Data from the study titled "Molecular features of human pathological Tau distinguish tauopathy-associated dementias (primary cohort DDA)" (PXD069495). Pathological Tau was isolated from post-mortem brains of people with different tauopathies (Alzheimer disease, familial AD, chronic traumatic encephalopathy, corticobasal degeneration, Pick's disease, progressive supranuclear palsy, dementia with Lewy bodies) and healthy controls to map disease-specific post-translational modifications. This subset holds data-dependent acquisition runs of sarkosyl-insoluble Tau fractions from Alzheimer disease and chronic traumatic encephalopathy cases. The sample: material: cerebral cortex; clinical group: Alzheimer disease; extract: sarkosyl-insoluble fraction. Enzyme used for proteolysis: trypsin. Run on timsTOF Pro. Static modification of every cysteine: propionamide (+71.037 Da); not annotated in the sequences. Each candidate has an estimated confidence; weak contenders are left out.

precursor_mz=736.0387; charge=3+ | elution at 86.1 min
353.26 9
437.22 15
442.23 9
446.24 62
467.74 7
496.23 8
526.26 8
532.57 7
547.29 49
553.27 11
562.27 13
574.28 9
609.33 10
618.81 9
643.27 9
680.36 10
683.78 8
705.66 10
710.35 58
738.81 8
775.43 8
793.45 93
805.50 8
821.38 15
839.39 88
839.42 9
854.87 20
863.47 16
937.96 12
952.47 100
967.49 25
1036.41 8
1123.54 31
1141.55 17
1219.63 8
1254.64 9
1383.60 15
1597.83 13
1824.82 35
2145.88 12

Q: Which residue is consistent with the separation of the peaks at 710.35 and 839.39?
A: Measured gap 129.04 versus residue mass 129.04: a match to glutamate (E).

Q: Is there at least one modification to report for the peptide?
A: Negative.

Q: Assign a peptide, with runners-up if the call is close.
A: TPPEAIALCSSLLEYTPSSR
Assignment confidence: 99%
Runners-up: none found

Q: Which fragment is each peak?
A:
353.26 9 none
437.22 15 none
442.23 9 none
446.24 62 y4
467.74 7 y8-H2O 2+
496.23 8 none
526.26 8 none
532.57 7 none
547.29 49 y5
553.27 11 none
562.27 13 none
574.28 9 none
609.33 10 b6
618.81 9 none
643.27 9 none
680.36 10 b7
683.78 8 none
705.66 10 none
710.35 58 y6
738.81 8 none
775.43 8 none
793.45 93 b8
805.50 8 none
821.38 15 y7-H2O
839.39 88 y7
839.42 9 none
854.87 20 none
863.47 16 none
937.96 12 none
952.47 100 y8
967.49 25 b9
1036.41 8 none
1123.54 31 b11-H2O
1141.55 17 b11
1219.63 8 none
1254.64 9 b12
1383.60 15 none
1597.83 13 none
1824.82 35 none
2145.88 12 none

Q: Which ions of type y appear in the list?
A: y4, y5, y6, y7 and y8.